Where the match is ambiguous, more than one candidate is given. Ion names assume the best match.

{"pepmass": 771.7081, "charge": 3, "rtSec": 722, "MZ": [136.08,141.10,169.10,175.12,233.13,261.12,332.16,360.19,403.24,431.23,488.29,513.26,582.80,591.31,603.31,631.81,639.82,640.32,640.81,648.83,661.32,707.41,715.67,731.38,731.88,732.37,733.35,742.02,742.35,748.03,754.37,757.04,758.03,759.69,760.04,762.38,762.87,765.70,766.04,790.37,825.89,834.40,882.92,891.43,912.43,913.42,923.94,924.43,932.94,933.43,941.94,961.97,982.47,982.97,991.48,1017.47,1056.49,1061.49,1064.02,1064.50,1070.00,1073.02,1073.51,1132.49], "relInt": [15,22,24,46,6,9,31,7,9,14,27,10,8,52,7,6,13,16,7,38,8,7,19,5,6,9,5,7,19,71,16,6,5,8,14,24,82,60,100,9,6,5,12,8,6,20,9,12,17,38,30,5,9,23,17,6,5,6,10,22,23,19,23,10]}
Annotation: prec-17(3+) (766.04), y_19(3+) (748.03), prec-18(3+) (765.70), y_9(2+) (591.31), y_1 (175.12), y_10(2+) (648.83), y_16-17(2+) (933.43), b_3 (332.16), y_16(2+) (941.94), y_4 (488.29), b_2 (169.10), b_19(2+) (1070.00), y_17-17(2+) (982.97), y_18-17(2+) (1064.50), a_2 (141.10), b_16(2+) (913.42), y_18(2+) (1073.02), y_18(3+) (715.67), y_16-18(2+) (932.94), y_17(2+) (991.48), y_10-17(2+) (640.32), imm(Y) (136.08), b_4 (431.23), y_10-18(2+) (639.82), y_15-17(2+) (882.92), y_18-18(2+) (1064.02), y_8(2+) (513.26), b_11 (1132.49), a_4 (403.24), y_17-18(2+) (982.47), y_13-17(2+) (790.37), int. PY (261.12), y_9-17(2+) (582.80), y_17(3+) (661.32), y_15(2+) (891.43), int. PYV (360.19), y_5 (603.31), int. PY-28 (233.13), y_14-17(2+) (825.89), b_19-17(2+) (1061.49), b_10 (1017.47), y_12-17(2+) (733.35), y_14(2+) (834.40)
Plausible peptides:
  APYVTNANADDRHREDALER, high
Theoretical neutral mass: 2312.0894 Da
Precursor mass error: +5.7 ppm
Bond coverage: 12 of 19
Protein: Glycosyl transferase, group 2 family protein (DVU_2994, Q726W2)
Location: 91-110
Species: Nitratidesulfovibrio vulgaris
Residues the ladder does not order: A7-D10, H13-E15, A17-E19

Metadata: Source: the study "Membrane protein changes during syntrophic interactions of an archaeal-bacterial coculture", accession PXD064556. Species listed for the study: Nitratidesulfovibrio vulgaris str. Hildenborough and Methanococcus maripaludis S2. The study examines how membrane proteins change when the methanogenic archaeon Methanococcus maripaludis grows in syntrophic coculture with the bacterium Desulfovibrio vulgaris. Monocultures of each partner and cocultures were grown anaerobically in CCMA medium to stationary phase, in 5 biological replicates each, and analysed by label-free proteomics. The sample: material: whole cells; medium: CCMA medium, anaerobic, 37 °C; time: stationary phase. The digestion used trypsin. Fragmentation: HCD; instrument: Orbitrap Exploris 480.